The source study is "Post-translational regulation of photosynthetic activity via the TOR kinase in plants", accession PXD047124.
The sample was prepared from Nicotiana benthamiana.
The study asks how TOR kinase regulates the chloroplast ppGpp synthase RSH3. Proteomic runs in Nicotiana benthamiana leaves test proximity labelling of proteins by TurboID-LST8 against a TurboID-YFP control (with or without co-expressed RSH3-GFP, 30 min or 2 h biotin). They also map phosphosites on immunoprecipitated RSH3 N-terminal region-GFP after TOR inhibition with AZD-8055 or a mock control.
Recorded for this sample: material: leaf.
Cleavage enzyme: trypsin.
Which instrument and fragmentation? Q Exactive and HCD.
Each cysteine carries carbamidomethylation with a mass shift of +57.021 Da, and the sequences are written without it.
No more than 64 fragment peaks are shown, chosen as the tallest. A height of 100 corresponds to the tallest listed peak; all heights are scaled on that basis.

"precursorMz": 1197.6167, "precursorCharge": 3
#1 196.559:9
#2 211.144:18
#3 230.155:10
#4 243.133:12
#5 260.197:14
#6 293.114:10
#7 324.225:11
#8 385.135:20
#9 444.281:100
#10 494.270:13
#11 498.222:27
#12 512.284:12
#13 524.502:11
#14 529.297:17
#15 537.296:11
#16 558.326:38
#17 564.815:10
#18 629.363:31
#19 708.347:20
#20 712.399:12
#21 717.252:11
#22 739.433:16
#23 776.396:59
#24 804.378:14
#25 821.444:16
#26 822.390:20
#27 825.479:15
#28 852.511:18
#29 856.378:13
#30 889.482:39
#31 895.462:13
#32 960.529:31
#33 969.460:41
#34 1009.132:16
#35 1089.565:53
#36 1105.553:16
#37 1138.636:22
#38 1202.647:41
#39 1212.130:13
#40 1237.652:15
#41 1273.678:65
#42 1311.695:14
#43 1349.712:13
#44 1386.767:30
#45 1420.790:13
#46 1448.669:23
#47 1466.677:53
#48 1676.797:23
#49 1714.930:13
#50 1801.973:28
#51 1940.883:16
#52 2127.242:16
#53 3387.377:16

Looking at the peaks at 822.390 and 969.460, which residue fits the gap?
The match is phenylalanine (F): gap 147.070, residue mass 147.068.

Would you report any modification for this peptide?
Yes. What should be reported: oxidation on M28.

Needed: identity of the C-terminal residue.
K, lysine.

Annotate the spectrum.
260.197 = y2 +IK, 444.281 = y4 +PS, 558.326 = y5 +N, 629.363 = y6 +A, 776.396 = y7 +M(+15.99), 889.482 = y8 +L, 960.529 = y9 +A, 1089.565 = y10 +E, 1202.647 = y11 +L, 1273.678 = y12 +A, 1386.767 = y13 +L, 1714.930 = y17, 1801.973 = y18 +S, 1311.695 = y26 2+, 243.133 = b2 +EL, 822.390 = b7, 969.460 = b8 +F, 1466.677 = b13, 1676.797 = b15 +PI, 712.399 = y7-CH4SO, 825.479 = y8-CH4SO, 804.378 = b7-H2O, 1448.669 = b13-H2O, 211.144 = internal IP, 293.114 = internal YE, 385.135 = internal PGDD, 498.222 = internal PGDDI

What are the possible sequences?
ELLSSYEFPGDDIPIISGSALLALEALM(+15.99)ANPSIK
Confidence: 0.90

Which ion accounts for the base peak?
At m/z 444.281 the ion is y4, which denotes the last 4 residues (PSIK), charge 1+.

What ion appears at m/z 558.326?
Ion: y5. m/z: 558.326. Corresponds to the last 5 residues (NPSIK), charge 1+.

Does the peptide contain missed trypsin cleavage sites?
No site was missed.